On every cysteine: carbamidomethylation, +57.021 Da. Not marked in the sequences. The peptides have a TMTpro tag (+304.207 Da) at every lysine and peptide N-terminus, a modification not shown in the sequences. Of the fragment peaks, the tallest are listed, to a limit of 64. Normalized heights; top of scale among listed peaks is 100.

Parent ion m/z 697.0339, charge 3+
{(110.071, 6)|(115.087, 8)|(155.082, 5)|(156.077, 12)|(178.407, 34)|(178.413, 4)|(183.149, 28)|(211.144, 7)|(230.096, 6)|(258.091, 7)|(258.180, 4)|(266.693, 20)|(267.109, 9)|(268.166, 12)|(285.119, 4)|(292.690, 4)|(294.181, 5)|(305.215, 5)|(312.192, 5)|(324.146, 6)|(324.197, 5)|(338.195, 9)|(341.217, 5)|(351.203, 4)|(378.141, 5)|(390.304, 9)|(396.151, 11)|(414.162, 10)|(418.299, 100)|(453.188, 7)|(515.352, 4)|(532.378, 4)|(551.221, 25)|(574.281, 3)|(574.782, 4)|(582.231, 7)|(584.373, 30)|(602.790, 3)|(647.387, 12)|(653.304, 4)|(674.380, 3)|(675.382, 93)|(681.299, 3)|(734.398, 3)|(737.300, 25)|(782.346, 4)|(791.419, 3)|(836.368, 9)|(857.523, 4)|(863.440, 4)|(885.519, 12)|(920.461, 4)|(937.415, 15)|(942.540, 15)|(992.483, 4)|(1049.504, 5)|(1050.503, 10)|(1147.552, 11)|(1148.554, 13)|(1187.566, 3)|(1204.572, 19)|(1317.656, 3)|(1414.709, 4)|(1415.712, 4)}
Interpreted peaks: 156.077 y(1), 285.119 y(2), 414.162 y(3), 551.221 y(4), 737.300 y(5), 836.368 y(6), 937.415 y(7), 1050.503 y(8), 1147.552 y(9), 574.281 y(9)^2, 1204.572 y(10), 602.790 y(10)^2, 1317.656 y(11), 1414.709 y(12), 418.299 b(1), 515.352 b(2), 675.382 b(3), 885.519 b(5), 942.540 b(6), 267.109 y(2)-H2O, 396.151 y(3)-H2O, 390.304 a(1), 647.387 a(3), 857.523 a(5), 155.082 int(GP), 183.149 int(PL-CO), 211.144 int(PL), 230.096 int(PC-CO), 258.091 int(PC), 268.166 int(PLG), 294.181 int(PLT-H2O), 312.192 int(PLT), 324.146 int(WH), 453.188 int(WHE), 582.231 int(WHEE), 734.398 int(PLTVWH), 110.071 imm(H), 305.215 intact tag, 574.782 y(9)^2 iso1, 1148.554 y(9) iso1, 1415.712 y(12) iso1
Call: LPCPLGPLTVWHEEH
Assignment confidence: secure
Alternative assignments: nothing close
Error: +0.5 ppm; Intensity explained: 76%; Cleavages seen: 14 of 14; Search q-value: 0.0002; Protein: Disks large-associated protein 5 (DLGAP5, Q15398); Cleavage: one end was not made by the enzyme

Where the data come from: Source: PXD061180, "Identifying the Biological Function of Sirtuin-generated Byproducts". Organism(s): Homo sapiens. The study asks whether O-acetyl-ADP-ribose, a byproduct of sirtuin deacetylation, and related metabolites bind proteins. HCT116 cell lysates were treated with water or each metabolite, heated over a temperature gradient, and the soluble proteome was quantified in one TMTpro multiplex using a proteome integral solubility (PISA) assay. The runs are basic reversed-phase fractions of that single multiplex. Sample conditions: strain: HCT116; material: cell lysate; extract: soluble fraction after 48-58 °C heat gradient; multiplexed treatments: water control, O-acetyl-ADP-ribose, ADP-ribose, nicotinamide, NAD, AMP (1 mM each). The protease used was trypsin. Spectra from Orbitrap Fusion Lumos, fragmentation method HCD.